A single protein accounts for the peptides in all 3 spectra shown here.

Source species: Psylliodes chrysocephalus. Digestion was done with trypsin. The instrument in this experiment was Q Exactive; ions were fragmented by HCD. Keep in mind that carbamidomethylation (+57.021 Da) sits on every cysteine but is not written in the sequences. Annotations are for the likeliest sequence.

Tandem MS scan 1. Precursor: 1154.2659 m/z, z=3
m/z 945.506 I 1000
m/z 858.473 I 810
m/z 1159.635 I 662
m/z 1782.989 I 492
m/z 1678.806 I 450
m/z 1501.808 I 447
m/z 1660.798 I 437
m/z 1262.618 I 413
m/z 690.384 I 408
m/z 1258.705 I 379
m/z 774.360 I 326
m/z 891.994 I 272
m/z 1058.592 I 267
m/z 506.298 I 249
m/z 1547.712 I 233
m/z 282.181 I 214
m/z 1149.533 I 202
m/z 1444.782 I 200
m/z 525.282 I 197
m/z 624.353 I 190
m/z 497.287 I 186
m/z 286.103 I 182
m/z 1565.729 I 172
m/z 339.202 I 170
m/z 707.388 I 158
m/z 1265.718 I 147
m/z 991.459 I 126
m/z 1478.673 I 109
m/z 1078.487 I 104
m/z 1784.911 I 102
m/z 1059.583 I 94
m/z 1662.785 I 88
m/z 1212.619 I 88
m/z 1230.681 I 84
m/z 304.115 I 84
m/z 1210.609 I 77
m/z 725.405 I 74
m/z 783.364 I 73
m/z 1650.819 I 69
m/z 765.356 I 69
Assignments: y9 = 945.506; y8 = 858.473; y11 = 1159.635; y17 = 1782.989; b15 = 1678.806; y14 = 1501.808; b15-H2O = 1660.798; b11 = 1262.618; y6 = 690.384; y12 = 1258.705; b14-H2O²⁺ = 774.360; y17²⁺ = 891.994; y10 = 1058.592; y4 = 506.298; b14-H2O = 1547.712; internal-IPA = 282.181; b10 = 1149.533; y13 = 1444.782; internal-PALGW = 525.282; internal-PALGWV = 624.353; internal-SES-H2O = 286.103; b14 = 1565.729; internal-PALG = 339.202; b8 = 991.459; b9 = 1078.487; internal-SES = 304.115; b14²⁺ = 783.364; a15 = 1650.819
Proposed sequence: TSQYFNHLSAISESIPALGWVTISPAPSPYVK
Confidence: secure, 99%

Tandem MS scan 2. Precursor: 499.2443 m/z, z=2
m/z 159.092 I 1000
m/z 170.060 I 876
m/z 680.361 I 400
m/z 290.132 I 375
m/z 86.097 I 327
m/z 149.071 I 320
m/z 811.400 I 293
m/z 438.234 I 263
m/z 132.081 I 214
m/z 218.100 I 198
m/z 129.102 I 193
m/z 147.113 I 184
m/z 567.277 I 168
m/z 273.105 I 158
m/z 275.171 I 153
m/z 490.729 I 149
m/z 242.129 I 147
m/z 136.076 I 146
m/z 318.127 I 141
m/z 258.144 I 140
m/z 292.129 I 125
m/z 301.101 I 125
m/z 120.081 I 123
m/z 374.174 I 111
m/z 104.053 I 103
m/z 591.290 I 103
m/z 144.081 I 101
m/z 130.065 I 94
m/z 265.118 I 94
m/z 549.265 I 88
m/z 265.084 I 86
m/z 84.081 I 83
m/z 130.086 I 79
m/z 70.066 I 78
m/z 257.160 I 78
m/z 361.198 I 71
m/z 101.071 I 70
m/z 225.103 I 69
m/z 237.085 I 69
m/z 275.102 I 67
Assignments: imm W = 159.092; y5 = 680.361; a2 = 290.132; imm L/I = 86.097; y6 = 811.400; y3 = 438.234; y1-H2O = 129.102; y1 = 147.113; y4 = 567.277; y2 = 275.171; parent-NH3²⁺ = 490.729; imm Y = 136.076; b2 = 318.127; y2-NH3 = 258.144; internal-YQ = 292.129; internal-MIE = 374.174; imm M = 104.053; y4-H2O = 549.265; imm K-NH3 = 84.081; y1-NH3 = 130.086; y2-H2O = 257.160; imm Q = 101.071
Proposed sequence: WMIEYQK
Confidence: secure, 99%

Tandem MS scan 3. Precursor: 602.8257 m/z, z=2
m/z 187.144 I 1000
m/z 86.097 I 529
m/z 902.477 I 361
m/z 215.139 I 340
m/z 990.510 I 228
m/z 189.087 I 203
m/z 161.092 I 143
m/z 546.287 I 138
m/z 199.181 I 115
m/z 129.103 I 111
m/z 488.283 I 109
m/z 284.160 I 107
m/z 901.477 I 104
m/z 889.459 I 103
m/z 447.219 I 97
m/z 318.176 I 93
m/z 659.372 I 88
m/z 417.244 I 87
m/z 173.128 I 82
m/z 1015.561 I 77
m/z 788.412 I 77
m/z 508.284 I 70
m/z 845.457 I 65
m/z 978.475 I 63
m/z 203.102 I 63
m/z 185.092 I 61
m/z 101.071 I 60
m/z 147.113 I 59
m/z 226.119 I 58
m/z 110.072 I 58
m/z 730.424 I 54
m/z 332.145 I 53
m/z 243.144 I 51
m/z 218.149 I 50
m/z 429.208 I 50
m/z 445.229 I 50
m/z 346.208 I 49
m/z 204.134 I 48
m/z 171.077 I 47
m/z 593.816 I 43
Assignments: a2 = 187.144; imm L/I = 86.097; b2 = 215.139; y9 = 990.510; y8 = 889.459; y4 = 447.219; y3 = 318.176; y7 = 788.412; internal-TT = 203.102; internal-TT-H2O = 185.092; internal-TTE = 332.145; internal-NK = 243.144; y4-H2O = 429.208; y8²⁺ = 445.229; y2 = 204.134; parent-H2O²⁺ = 593.816
Proposed sequence: TLTTEIVENKG
Confidence: secure, 99%

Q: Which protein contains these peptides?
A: C-CAP/cofactor C-like domain-containing protein (PSYICH_LOCUS6507, A0A9P0CT59).

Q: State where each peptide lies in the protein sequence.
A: TSQYFNHLSAISESIPALGWVTISPAPSPYVK (83-114), WMIEYQK (273-279), TLTTEIVENKG (410-420).

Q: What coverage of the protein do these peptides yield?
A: 12% coverage, from 50 of 420 residues.